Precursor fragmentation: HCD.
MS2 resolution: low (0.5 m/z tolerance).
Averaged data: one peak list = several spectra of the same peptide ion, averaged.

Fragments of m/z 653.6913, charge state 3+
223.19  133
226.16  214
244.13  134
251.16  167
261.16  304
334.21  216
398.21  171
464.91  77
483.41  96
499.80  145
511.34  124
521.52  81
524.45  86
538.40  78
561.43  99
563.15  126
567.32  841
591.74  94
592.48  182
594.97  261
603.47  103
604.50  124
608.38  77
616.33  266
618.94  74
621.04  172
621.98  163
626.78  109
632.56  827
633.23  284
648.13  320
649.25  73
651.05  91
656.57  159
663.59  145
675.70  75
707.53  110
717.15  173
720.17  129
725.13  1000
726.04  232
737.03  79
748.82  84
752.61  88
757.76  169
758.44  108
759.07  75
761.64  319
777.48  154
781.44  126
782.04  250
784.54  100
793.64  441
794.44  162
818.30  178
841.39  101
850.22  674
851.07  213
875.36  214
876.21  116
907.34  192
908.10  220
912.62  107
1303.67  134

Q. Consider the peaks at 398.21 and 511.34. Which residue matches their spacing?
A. Here the gap is 113.13, a match for leucine or isoleucine (L/I) with its residue mass of 113.08.

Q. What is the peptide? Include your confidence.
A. LM[Oxidation]HIHENRPGVLTALNK
Posterior probability: 99%

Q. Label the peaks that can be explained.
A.
| m/z | ion |
|---|---|
| 223.19 | y4^2 |
| 244.13 | y2-17 or b2-17 |
| 261.16 | y2 or b2 |
| 398.21 | b3 |
| 511.34 | b4 |
| 521.52 | y14^3 |
| 524.45 | b8^2 |
| 567.32 | y15^3 or b15^3 |
| 591.74 | y11^2 |
| 616.33 | y16^3 |
| 651.05 | b11^2 |
| 656.57 | y12^2 |
| 707.53 | b12^2 |
| 725.13 | y13^2 |
| 758.44 | y7 |
| 777.48 | b6 |
| 781.44 | y14^2 |
| 784.54 | b14-18^2 |
| 793.64 | b14^2 |
| 850.22 | y15^2 or b15^2 |
| 907.34 | b16^2 |
| 912.62 | y9 |